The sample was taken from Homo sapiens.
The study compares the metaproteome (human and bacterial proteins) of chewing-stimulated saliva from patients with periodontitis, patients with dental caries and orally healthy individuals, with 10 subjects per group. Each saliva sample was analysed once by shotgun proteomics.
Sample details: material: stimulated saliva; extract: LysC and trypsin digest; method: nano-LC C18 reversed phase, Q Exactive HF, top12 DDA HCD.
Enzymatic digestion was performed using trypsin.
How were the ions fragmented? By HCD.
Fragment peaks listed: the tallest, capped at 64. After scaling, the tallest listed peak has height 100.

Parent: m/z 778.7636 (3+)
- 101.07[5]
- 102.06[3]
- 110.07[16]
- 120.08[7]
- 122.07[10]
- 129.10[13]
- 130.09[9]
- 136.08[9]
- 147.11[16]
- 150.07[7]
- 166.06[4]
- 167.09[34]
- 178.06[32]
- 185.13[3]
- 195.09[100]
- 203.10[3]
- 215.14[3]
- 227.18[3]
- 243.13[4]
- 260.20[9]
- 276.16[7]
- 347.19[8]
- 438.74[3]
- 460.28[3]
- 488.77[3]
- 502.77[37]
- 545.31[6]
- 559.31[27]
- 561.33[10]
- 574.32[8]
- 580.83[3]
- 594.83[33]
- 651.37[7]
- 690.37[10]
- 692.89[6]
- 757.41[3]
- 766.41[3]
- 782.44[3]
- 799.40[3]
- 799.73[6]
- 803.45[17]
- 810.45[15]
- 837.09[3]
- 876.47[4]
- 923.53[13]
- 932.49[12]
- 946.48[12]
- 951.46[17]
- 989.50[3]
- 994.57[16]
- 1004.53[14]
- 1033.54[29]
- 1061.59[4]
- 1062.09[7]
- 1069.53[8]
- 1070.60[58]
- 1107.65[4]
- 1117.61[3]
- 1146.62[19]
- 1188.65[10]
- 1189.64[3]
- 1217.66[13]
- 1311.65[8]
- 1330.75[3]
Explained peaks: 195.09 (b2), 1070.60 (y19^2), 502.77 (b9^2), 167.09 (a2), 594.83 (b11^2), 1033.54 (y9), 559.31 (b10^2), 1146.62 (y10), 803.45 (y7), 110.07 (imm. H), 147.11 (y1), 1004.53 (b9), 1217.66 (y11), 129.10 (y1-18), 932.49 (y8), 1188.65 (b11), 561.33 (y5), 690.37 (y6), 130.09 (y1-17), 347.19 (y3), 1062.09 (y19-17^2), 651.37 (b12^2), 276.16 (y2), 692.89 (b13-18^2), 101.07 (imm. Q), 243.13 (internal-EL), 1061.59 (y19-18^2), 876.47 (b8), 757.41 (b14-18^2), 460.28 (y4), 766.41 (b14^2), 185.13 (internal-LA), 215.14 (internal-LT), 1330.75 (y12), 102.06 (imm. E), 1117.61 (b10), 438.74 (b8^2)
Likeliest peptide: GHPDRLSLQLALTELETLAEK
Match probability: 99%
Chemical formula: C102H172N28O34
Matched intensity: 72%
Backbone bonds with an ion: 14 of 20
Protein: Rho guanine nucleotide exchange factor 10-like protein (ARHGEF10L, Q9HCE6)
Residues: 479-499
Protein's organism: Homo sapiens
Residues whose order the peaks leave open: G1-H2, P3-L8